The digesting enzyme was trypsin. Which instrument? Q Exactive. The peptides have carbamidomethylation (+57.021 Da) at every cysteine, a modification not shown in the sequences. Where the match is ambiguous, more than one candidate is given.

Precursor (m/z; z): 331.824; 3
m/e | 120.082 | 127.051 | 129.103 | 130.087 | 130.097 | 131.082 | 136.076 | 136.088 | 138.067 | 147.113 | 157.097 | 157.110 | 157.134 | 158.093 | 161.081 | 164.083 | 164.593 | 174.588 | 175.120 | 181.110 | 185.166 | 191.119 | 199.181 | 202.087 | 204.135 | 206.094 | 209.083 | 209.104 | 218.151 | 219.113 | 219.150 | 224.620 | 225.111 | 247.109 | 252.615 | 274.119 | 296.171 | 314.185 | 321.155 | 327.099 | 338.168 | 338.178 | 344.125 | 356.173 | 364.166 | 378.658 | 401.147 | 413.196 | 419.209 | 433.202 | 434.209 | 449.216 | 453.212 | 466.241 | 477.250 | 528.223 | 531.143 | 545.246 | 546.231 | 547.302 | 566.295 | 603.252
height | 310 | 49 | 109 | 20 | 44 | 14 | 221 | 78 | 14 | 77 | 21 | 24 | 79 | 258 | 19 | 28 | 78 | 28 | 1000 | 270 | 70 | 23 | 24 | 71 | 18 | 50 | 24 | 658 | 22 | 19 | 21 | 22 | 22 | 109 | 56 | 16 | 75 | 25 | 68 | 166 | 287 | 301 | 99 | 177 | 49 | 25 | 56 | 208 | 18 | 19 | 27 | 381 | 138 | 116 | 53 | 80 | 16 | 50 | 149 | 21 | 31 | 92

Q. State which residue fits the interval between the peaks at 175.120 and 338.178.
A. They sit 163.058 apart, and that matches tyrosine (Y) (residue mass 163.063).

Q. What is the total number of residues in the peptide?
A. Number of residues: 8.

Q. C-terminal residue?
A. Arginine, symbol R.

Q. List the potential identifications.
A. HAFGDQYR, near certain, 99%

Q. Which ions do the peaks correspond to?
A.
175.120,y1
209.104,b2
449.216,y3-NH3
120.082,Imm-F
338.178,y2
181.110,a2
158.093,y1-NH3
136.076,Imm-Y
413.196,b4
356.173,b3
466.241,y3
528.223,b5
321.155,y2-NH3
157.110,y1-H2O
191.119,internal AF-CO
225.111,y3-NH3++
161.081,y2-NH3++
219.113,internal AF

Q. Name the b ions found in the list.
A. b2, b3, b4 and b5.

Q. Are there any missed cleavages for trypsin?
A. Missed cleavages: none.